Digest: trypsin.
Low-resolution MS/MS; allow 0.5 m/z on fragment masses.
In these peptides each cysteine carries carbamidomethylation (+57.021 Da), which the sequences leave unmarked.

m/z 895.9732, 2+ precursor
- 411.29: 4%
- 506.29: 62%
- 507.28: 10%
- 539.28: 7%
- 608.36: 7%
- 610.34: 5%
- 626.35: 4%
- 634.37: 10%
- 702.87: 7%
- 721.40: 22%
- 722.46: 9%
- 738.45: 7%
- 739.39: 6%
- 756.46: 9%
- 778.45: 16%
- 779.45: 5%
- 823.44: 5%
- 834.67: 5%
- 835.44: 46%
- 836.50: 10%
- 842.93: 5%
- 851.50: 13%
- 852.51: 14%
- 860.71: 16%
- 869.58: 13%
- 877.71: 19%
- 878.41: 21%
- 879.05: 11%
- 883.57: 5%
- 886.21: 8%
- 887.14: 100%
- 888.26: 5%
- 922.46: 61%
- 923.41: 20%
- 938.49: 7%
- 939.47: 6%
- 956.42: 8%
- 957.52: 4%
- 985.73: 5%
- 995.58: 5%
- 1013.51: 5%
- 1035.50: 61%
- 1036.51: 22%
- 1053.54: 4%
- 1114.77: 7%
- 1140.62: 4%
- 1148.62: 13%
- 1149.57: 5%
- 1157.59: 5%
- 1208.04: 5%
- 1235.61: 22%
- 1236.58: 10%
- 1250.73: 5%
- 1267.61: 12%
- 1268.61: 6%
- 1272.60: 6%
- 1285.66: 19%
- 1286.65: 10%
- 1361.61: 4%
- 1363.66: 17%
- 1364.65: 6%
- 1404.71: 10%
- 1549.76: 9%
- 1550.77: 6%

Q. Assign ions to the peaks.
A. {"y(4)": 506.29, "y(5)": 634.37, "y(6)": 721.40, "y(7)": 778.45, "y(8)": 835.44, "y(9)": 922.46, "y(10)": 1035.50, "y(11)": 1148.62, "y(12)": 1235.61, "y(13)": 1363.66, "y(15)": 1549.76, "b(7)": 756.46, "b(8)": 869.58, "b(9)": 956.42, "b(10)": 1013.51, "b(12)": 1157.59, "b(13)": 1285.66, "b(4)-NH3": 411.29, "b(5)-NH3": 539.28, "b(6)-NH3": 626.35, "b(7)-H2O": 738.45, "b(8)-H2O": 851.50, "b(8)-NH3": 852.51, "b(9)-H2O": 938.49, "b(10)-H2O": 995.58, "b(11)-NH3": 1053.54, "b(12)-NH3": 1140.62, "b(13)-H2O": 1267.61, "p-H2O^2+": 887.14, "y(4) iso1": 507.28, "y(6) iso1": 722.46, "y(7) iso1": 779.45, "y(8) iso1": 836.50, "y(9) iso1": 923.41, "b(9) iso1": 957.52, "y(10) iso1": 1036.51, "y(11) iso1": 1149.57, "y(12) iso1": 1236.58, "b(13) iso1": 1286.65, "y(15) iso1": 1550.77}

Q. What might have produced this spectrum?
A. QISVQSILSGGSQPFSR (prob. 99%)

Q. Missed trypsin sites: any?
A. No site was missed.

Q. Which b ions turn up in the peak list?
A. b7, b8, b9, b10, b12 and b13.